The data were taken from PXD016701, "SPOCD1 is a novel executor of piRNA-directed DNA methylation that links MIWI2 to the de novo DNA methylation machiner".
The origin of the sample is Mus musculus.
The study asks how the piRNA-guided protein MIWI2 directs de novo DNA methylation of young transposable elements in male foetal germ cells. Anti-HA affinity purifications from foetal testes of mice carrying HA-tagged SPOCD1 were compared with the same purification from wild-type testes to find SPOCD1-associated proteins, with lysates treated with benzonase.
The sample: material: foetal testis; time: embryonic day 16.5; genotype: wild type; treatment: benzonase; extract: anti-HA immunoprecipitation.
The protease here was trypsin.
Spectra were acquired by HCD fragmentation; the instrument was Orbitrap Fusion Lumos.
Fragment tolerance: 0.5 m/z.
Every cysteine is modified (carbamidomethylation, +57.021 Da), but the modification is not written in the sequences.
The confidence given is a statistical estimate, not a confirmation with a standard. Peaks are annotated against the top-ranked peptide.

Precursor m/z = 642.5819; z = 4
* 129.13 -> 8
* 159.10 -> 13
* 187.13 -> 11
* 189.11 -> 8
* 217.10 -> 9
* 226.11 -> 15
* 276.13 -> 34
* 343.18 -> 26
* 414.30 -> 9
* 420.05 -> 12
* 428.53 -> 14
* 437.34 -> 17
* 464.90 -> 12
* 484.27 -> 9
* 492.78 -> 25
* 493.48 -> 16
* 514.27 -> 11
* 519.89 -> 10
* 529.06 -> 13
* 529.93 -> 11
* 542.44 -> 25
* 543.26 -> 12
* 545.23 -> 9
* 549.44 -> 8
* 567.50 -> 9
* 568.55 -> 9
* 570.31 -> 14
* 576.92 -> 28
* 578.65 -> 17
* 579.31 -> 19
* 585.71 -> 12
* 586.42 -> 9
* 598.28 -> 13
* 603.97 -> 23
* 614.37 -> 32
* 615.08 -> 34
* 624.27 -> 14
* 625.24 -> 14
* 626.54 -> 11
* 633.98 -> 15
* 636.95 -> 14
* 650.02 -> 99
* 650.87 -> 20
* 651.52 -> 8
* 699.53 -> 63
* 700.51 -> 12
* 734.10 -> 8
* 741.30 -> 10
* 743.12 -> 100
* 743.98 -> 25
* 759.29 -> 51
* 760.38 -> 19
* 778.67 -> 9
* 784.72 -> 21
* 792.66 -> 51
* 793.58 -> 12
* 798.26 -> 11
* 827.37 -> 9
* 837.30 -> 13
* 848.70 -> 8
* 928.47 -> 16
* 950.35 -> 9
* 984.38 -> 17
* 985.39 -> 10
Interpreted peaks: y3 +PAR at 343.18, y5 +QV at 570.31, y7 +KE at 827.37, y7 2+ at 414.30, y8 +T at 928.47, y8 2+ at 464.90, y11 2+ +AVE at 614.37, y12 2+ +A at 650.02, y13 2+ +V at 699.53, y14 2+ +S at 743.12, y15 2+ +V at 792.66, b2 +SE at 217.10, b7 at 759.29, b9 +PQ at 984.38, b9 2+ at 492.78, b10 2+ +V at 542.44, b11 2+ +S at 585.71, y14-H2O 2+ at 734.10, b7-H2O at 741.30, a2 at 189.11, b7 iso1 at 760.38, b9 iso1 at 985.39
Leading candidate: SEDRPSSPQVSVAAVETKEQVPAR 99%
PTMs: none
Monoisotopic mass: 2566.2987 Da
Precursor error: -0.1 ppm
Share of listed intensity explained: 51%
Bonds covered: 11 of 23
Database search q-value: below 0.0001